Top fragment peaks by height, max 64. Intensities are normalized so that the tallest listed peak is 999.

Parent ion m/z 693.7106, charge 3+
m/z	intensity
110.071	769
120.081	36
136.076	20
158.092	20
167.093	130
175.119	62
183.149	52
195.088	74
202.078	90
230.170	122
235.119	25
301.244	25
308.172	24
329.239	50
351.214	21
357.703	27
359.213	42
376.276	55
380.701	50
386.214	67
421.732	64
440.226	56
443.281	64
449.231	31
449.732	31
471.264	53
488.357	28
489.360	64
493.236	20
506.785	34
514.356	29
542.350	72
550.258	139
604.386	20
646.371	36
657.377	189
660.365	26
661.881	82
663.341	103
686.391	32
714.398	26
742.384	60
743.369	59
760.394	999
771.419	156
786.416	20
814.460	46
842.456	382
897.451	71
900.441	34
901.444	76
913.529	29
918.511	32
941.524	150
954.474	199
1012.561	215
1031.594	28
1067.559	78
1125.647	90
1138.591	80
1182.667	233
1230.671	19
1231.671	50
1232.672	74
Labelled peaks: 110.071 H immonium, 158.092 y1-NH3, 167.093 int(GH-CO), 175.119 y1, 195.088 int(GH), 230.170 intact tag, 235.119 int(HP), 301.244 a1, 308.172 int(LGH), 329.239 b1, 380.701 y8^2+, 440.226 y9-H2O^2+, 443.281 b2, 449.231 y9^2+, 449.732 y9^2+ isotope, 493.236 y5, 514.356 a3, 542.350 b3, 550.258 y6, 657.377 b4, 660.365 b12^2+, 663.341 y7, 714.398 b5, 742.384 y8-H2O, 743.369 y8-NH3, 760.394 y8, 771.419 b6, 814.460 a7, 842.456 b7, 897.451 y9, 913.529 a8, 941.524 b8, 954.474 y10, 1012.561 b9, 1067.559 y11, 1125.647 b10, 1138.591 y12, 1182.667 b11
Top candidate: [+229.1629]-VNVN[+0.9840]GGAVALGHPLGSSGSR
Probability: 50%
Other contenders: [+229.1629]-VNVN[+0.9840]GGAVAIGHPLGSSGSR, 50%
Leucine and isoleucine cannot be told apart here.
Precursor neutral mass: 2078.110 Da

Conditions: The sample is from Chryseobacterium sp. P567. Recorded for this sample: strain: WX1; material: cells; time: 24 h; medium: doxycycline degradation medium. Enzyme used for proteolysis: trypsin. Fragmentation: HCD; instrument: Orbitrap Exploris 480.